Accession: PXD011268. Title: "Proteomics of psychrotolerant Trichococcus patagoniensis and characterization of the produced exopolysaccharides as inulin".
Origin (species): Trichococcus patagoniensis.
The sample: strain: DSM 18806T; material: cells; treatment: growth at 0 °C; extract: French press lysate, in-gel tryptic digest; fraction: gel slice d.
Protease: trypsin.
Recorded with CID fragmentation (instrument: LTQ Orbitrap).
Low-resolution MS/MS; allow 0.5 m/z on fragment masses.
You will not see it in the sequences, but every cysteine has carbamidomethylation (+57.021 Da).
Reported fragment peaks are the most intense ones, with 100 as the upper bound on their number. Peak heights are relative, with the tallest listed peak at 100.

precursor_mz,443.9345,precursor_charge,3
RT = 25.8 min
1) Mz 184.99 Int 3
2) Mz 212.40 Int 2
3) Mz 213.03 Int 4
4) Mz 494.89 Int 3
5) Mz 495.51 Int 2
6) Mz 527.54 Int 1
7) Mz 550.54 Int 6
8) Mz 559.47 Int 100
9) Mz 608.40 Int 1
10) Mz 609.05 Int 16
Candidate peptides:
1. LVELSVKGM[+15.9949]LPK | 0.90
Modified residues: oxidation on M9
Molecular formula: C60H108N14O17S
Calculated monoisotopic mass: 1328.7738 Da
Explained intensity: 96%
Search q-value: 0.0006
Source protein: Large ribosomal subunit protein uL13 (rplM, A0A2T5IHD5)
Position in protein: 101-112
Order not shown by the fragments: L4-K12
Labelled peaks: {"184.99": "a2", "213.03": "b2", "494.89": "y9++", "550.54": "y10-H2O++", "559.47": "y10++", "609.05": "y11++"}